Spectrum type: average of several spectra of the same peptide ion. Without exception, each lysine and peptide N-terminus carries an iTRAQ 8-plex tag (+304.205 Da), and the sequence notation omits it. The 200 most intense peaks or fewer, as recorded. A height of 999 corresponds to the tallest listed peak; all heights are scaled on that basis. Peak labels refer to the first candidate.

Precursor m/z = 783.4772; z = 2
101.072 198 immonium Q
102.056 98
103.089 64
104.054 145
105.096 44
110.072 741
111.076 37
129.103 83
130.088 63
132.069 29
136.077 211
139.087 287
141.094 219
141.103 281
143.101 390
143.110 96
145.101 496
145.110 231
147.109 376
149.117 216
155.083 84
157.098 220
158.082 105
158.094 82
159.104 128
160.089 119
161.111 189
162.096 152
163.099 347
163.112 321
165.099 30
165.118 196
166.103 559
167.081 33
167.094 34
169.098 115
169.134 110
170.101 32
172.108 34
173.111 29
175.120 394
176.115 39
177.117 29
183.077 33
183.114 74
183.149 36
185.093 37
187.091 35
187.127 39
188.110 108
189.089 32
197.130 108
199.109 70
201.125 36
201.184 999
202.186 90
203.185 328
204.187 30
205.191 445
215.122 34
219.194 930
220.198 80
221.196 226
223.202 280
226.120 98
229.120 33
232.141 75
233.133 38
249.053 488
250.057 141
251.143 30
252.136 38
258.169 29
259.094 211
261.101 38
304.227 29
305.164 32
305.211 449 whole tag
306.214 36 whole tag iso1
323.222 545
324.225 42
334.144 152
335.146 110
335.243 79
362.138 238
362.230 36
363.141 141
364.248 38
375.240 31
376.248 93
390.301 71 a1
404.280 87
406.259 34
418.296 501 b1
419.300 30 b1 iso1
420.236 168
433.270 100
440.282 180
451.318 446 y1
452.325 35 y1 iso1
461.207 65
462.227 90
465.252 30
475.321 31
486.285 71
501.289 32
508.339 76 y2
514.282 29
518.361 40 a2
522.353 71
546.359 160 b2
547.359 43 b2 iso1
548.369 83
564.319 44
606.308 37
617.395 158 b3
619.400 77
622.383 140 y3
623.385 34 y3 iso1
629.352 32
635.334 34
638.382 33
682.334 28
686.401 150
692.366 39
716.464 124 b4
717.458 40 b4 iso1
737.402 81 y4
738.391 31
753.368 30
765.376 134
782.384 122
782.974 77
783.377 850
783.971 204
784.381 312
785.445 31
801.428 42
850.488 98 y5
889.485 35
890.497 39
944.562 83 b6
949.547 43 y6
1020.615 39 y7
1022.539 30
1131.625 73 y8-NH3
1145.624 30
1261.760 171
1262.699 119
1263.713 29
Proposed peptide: LQAVLDNGK (prob. 90%)
Mods: only the fixed ones; Theoretical neutral mass: 1564.9398 Da; Share of listed intensity explained: 14%; Cleavages seen: 8 of 8; Stretches of unproven order: none

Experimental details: Source organism: Escherichia coli. Peptide fragmentation: HCD.